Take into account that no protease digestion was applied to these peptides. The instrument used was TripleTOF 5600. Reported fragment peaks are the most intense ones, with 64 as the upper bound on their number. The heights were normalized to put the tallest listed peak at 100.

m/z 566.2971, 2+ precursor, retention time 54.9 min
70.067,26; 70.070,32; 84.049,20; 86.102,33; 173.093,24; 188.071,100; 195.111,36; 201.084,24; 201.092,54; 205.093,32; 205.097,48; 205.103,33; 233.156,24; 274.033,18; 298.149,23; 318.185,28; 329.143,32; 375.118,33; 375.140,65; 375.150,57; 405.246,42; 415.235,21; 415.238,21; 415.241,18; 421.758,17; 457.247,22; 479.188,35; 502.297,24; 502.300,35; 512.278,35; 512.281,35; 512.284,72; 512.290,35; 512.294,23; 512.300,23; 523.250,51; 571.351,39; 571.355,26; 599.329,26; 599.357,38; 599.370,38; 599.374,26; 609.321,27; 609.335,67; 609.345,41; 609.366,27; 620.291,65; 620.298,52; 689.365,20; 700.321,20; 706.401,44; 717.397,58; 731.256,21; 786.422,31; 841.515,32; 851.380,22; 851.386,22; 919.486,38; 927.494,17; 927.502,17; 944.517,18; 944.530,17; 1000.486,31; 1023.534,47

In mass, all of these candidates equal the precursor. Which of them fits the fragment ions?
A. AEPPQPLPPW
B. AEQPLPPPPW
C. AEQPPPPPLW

The answer is C. Totals of matched b and y ions: 7 for A, 5 for B and 11 for C.

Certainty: very high, 99%
Explained peaks: imm P = 70.067 | a2 = 173.093 | b2 = 201.084 | y1 = 205.097 | y2 = 318.185 | b3 = 329.143 | int(PPPL) = 405.246 | y3 = 415.235 | int(PPPPL) = 502.300 | y4 = 512.284 | b5 = 523.250 | int(PPPPPL) = 599.357 | y5 = 609.335 | b6 = 620.298 | b7-17 = 700.321 | y6 = 706.401 | b9 = 927.494